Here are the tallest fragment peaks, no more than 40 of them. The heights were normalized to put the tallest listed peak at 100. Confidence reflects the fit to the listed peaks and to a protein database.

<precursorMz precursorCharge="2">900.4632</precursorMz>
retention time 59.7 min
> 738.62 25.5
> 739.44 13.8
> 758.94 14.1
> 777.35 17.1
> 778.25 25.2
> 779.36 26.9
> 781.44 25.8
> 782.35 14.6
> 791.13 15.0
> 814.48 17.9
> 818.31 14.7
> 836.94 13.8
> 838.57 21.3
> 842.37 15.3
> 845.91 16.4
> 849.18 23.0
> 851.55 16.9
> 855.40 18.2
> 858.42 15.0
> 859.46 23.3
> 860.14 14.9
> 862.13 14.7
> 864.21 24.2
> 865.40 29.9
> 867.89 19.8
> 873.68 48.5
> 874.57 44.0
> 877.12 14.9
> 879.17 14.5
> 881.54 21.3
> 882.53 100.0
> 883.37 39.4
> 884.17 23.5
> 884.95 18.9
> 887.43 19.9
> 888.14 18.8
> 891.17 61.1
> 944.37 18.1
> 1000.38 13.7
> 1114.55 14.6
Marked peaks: 891.17 (precursor-H2O(2+)), 838.57 (b9-H2O), 944.37 (y8), 1114.55 (y10)
Ranking:
1. ITLIGTSGISGSYVEM(+15.99)R - 60%

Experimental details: Peptides were generated by digestion with trypsin. Fragmentation: CID. Expect fragment mass errors of up to 0.5 m/z.